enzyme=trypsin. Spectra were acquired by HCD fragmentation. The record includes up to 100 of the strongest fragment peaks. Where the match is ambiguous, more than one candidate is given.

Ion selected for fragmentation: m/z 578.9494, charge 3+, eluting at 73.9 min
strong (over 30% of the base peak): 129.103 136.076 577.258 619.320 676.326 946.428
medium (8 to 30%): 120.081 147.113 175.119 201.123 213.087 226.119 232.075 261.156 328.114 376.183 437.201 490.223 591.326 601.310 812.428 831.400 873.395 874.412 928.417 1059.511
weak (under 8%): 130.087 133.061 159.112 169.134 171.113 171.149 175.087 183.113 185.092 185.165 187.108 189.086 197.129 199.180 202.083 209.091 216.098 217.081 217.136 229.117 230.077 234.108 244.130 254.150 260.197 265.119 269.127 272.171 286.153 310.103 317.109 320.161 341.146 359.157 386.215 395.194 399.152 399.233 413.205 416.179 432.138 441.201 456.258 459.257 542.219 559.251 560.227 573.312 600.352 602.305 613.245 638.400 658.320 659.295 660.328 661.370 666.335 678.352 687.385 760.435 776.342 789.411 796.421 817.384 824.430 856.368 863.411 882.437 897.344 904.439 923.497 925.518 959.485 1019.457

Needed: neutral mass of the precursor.
1733.826 Da = 3 × (m/z − 1.00728).

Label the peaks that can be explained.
{"147.11": "y1", "261.16": "y2", "376.18": "y3", "490.22": "y4", "577.26": "y5", "676.33": "y6", "789.41": "y7", "904.44": "y8", "1019.46": "y9", "286.15": "b2", "399.23": "b3", "456.26": "b4", "619.32": "b5", "831.40": "b7", "946.43": "b8", "1059.51": "b9", "129.10": "y1-H2O", "130.09": "y1-NH3", "244.13": "y2-NH3", "359.16": "y3-NH3", "559.25": "y5-H2O", "560.23": "y5-NH3", "658.32": "y6-H2O", "659.30": "y6-NH3", "269.13": "b2-NH3", "601.31": "b5-H2O", "928.42": "b8-H2O", "591.33": "a5", "159.11": "int(VS-CO)", "171.11": "int(IG)", "185.09": "int(PD-CO)", "187.11": "int(VS)", "201.12": "int(DI-CO)", "202.08": "int(SN)", "213.09": "int(PD)", "229.12": "int(DI)", "230.08": "int(ND)", "317.11": "int(SND)", "328.11": "int(PDD)", "416.18": "int(VSND)", "441.20": "int(PDDI)", "136.08": "Y immonium"}

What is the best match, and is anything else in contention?
ERIGYPDDIVSNDNK 99%